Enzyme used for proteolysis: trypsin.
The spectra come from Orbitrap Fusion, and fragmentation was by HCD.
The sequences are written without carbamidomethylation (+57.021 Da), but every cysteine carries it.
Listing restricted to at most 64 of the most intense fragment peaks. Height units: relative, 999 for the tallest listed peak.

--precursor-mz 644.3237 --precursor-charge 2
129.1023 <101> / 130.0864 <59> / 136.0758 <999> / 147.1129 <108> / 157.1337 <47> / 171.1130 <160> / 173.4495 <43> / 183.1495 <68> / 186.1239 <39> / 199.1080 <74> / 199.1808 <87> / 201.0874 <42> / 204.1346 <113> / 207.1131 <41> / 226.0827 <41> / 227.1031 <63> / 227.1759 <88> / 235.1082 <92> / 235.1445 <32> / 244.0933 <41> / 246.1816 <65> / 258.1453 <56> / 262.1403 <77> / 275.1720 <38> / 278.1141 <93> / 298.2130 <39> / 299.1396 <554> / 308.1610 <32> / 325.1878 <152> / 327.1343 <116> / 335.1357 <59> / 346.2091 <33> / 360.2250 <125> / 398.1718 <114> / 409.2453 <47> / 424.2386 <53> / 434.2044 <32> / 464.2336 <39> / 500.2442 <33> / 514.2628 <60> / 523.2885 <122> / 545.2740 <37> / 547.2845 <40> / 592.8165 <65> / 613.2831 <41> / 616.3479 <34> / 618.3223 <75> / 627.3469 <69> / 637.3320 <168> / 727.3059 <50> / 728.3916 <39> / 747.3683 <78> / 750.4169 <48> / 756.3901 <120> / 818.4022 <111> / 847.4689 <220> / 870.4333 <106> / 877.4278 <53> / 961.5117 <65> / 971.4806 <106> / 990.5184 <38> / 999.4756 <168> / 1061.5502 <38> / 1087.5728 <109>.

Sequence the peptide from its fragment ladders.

The neutral mass calculated from the precursor m/z 644.3237 and charge 2+ is 1286.633 Da.

The y-ion series, read from the C-terminus, with a start of 19.018 (water plus a proton):
y1 147.1129: +128.0951 = K
y2 204.1346: +57.0217 = G
y(n) 360.2250: +156.0904 = a gap consistent with R, or G + V
y(n) 523.2885: +163.0635 = Y
y(n) 637.3320: +114.0435 = N
y(n) 750.4169: +113.0849 = L/I
y(n) 847.4689: +97.0520 = P
y(n) 961.5117: +114.0428 = N
Last y ion to whole peptide (MH+): 326.13 = tentatively Y + Y

The steps fix [326.13 Da]NPLNY[156.0904 Da]GK, where a mass stands for residues that they leave open. Mass does not tell L from I, so L stands for either.

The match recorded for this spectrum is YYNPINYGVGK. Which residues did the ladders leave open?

326.13: YY, 326.127 by calculation
156.0904: GV, 156.090 by calculation
Total: 1286.630 Da calculated, 1286.633 Da from the precursor.

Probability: 0.99
Fragment assignments: 147.1129 = y1; 204.1346 = y2; 360.2250 = y4; 523.2885 = y5; 637.3320 = y6; 750.4169 = y7; 847.4689 = y8; 424.2386 = y8++; 961.5117 = y9; 327.1343 = b2; 129.1023 = y1-H2O; 130.0864 = y1-NH3; 186.1239 = y2-H2O; 299.1396 = a2; 278.1141 = internal-YN; 325.1878 = internal-NPI; 335.1357 = internal-NYG; 434.2044 = internal-NYGV; 545.2740 = internal-PINYG; 136.0758 = imm. Y